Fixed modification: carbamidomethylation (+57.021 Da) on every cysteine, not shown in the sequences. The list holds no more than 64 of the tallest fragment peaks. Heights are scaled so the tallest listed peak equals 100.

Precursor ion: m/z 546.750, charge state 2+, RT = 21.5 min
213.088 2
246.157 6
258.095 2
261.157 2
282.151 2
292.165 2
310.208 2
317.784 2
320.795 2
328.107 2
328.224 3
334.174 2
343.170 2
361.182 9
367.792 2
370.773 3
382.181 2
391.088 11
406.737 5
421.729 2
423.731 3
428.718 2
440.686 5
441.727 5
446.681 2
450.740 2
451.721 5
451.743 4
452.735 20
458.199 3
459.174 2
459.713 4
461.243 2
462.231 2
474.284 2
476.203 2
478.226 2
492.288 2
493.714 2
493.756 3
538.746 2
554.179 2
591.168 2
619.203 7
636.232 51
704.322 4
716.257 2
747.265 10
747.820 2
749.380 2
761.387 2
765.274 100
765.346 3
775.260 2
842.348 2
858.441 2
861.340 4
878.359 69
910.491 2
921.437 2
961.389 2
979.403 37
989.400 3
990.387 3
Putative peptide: LTIECN(deam)DAR [99%]
Chemical formula: C43H73N13O18S
Calculated monoisotopic mass: 1091.4917 Da
Protein match: NACHT domain-containing protein (LOC100301263, G3N2C1)
Protein positions: 918-926
Taxon: Bos taurus
Observed mass: 1091.485 Da
Peak labels:
ion	m/z
y2 +AR	246.16
y3 +D	361.18
y4 +N(deam)	476.20
y5 +C	636.23
y6 +E	765.27
y7 +I	878.36
y8 +T	979.40
b3 +LTI	328.22
y3-H2O	343.17
y4-H2O	458.20
y4-NH3	459.17
y5-NH3	619.20
y6-H2O	747.27
y7-NH3	861.34
y8-H2O	961.39
b3-H2O	310.21
int CN(deam)D	391.09

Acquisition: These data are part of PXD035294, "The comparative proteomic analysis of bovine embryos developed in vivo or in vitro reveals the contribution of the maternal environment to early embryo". The sample was obtained from Bos taurus. Digestion protease: trypsin. The experiment used timsTOF as its mass spectrometer.